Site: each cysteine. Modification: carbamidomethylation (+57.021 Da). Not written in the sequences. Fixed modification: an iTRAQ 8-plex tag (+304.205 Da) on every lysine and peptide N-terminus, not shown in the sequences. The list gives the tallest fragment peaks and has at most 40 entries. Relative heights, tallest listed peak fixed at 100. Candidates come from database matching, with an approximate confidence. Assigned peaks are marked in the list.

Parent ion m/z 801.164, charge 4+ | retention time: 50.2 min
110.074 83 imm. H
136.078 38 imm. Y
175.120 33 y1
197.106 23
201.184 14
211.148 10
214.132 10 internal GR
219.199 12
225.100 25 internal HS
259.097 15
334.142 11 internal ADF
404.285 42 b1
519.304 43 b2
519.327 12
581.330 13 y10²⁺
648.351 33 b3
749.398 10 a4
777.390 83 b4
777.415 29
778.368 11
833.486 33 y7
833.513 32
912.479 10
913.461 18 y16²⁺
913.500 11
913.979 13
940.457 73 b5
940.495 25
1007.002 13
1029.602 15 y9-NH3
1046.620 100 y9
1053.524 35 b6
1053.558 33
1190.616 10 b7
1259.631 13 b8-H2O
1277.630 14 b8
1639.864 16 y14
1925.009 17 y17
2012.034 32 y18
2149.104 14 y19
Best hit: VDEEYIHSVADFMVTN[Deamidated]GRPLFTTVR
Confidence in the match: 98%
Other contenders: none
Modified residues: deamidation on N16 | Bonds covered: 14 of 24 | Neutral mass: 3200.627 Da

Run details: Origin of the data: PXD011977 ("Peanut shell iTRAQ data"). The sample derives from Arachis hypogaea. Recorded for this sample: run type: fraction series; material: shell; extract: high-pH reversed-phase peptide fraction; itraq channels: mixed treatment conditions. For digestion, trypsin was used. These spectra were measured on TripleTOF 5600.